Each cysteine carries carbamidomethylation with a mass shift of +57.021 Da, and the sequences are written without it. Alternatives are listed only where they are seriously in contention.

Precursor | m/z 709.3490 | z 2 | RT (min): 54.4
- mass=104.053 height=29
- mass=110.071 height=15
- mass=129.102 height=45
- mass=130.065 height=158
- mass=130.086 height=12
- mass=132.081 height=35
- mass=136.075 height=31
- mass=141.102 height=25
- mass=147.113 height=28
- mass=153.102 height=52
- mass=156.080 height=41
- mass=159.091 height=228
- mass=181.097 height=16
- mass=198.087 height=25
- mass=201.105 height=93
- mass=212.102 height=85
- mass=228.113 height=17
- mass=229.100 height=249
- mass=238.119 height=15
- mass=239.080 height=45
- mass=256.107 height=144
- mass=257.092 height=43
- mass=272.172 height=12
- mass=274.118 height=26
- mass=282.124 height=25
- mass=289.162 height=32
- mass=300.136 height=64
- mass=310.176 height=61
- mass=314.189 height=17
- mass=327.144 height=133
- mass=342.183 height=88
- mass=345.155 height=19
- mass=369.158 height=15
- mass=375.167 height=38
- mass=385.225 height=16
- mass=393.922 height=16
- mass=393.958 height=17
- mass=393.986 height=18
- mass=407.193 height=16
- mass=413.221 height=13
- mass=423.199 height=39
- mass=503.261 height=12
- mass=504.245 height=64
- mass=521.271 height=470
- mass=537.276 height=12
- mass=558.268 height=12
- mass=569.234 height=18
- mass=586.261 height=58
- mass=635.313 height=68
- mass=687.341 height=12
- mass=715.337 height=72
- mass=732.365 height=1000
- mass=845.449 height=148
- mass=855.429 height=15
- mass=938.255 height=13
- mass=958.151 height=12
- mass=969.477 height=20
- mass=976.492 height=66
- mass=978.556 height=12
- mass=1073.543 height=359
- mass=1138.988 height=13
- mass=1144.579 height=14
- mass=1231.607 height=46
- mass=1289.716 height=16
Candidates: {"WSAPMIPNPNYK": "secure"}
Calculated monoisotopic mass: 1416.6860 Da
Mass error: -1.8 ppm
Explained intensity: 83%
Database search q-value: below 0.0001
Residues the ladder does not order: P9-N10
Marked peaks:
104.053	imm. M
129.102	y1-H2O
130.086	y1-NH3
136.075	imm. Y
147.113	y1
159.091	imm. W
201.105	internal PM-CO
212.102	internal PN
229.100	internal PM
256.107	b2-H2O
274.118	b2
300.136	internal APM
310.176	y2
327.144	b3-H2O
342.183	internal PMI
345.155	b3
375.167	internal PNY
407.193	y3-NH3
413.221	internal APMI
423.199	internal PNPN
503.261	y4-H2O
504.245	y4-NH3
521.271	y4
537.276	y9++
586.261	internal PNPNY
635.313	y5
715.337	y6-NH3
732.365	y6
845.449	y7
976.492	y8
1073.543	y9
1144.579	y10
1231.607	y11

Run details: This sample is of Schistosoma mansoni origin. Conditions of this sample: material: esophageal fragment of adult worm; time: adult, 45 days after mouse infection. The peptides result from digestion with trypsin. MS instrument: Q Exactive HF.